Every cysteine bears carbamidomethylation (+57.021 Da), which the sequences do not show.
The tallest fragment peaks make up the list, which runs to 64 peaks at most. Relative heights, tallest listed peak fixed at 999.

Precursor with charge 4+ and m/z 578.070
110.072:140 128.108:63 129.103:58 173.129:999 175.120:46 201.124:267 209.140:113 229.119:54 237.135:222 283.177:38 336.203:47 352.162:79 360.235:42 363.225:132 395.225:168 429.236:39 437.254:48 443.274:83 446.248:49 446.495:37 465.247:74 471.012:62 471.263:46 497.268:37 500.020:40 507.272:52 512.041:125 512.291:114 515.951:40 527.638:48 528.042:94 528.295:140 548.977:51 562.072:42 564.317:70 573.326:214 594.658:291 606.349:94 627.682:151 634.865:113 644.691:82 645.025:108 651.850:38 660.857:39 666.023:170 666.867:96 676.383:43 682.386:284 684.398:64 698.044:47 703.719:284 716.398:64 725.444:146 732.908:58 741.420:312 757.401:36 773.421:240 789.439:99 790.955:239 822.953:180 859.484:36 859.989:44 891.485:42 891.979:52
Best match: SILDVHVNVGGRSSVPGKM[Oxidation]KGR
Posterior probability: 99%
Mods: oxidation on M19; Molecular formula: C97H169N33O30S; Share of listed intensity explained: 75%; Bonds covered: 13 of 21; Source protein: Tyrosine aminotransferase (TAT, P17735); Observed mass: 2308.251 Da; Residues whose order the peaks leave open: G10-V15, P16-K18, K20-G21
Peak assignments:
mz,ion
175.120,y(1)
360.235,y(3)
507.272,y(4)
789.439,y(7)
395.225,y(7)++
666.867,y(13)++
716.398,y(14)++
773.421,y(15)++
515.951,y(15)+++
822.953,y(16)++
548.977,y(16)+++
891.485,y(17)++
594.658,y(17)+++
627.682,y(18)+++
666.023,y(19)+++
703.719,y(20)+++
528.042,y(20)++++
741.420,y(21)+++
201.124,b(2)
429.236,b(4)
443.274,y(4)-CH4SO
725.444,y(7)-CH4SO
363.225,y(7)-CH4SO++
634.865,y(13)-CH4SO++
684.398,y(14)-CH4SO++
790.955,y(16)-CH4SO++
859.484,y(17)-CH4SO++
173.129,a(2)
562.072,parent-CH4SO++++
209.140,int(VH-CO)
229.119,int(LD)
237.135,int(VH)
283.177,int(PGK)
336.203,int(VHV)
352.162,int(DVH)
465.247,int(LDVH)
110.072,Imm-H
528.295,y(20)++++ iso1
859.989,y(17)-CH4SO++ iso1

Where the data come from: This one is from Homo sapiens. Precursor fragmentation: HCD.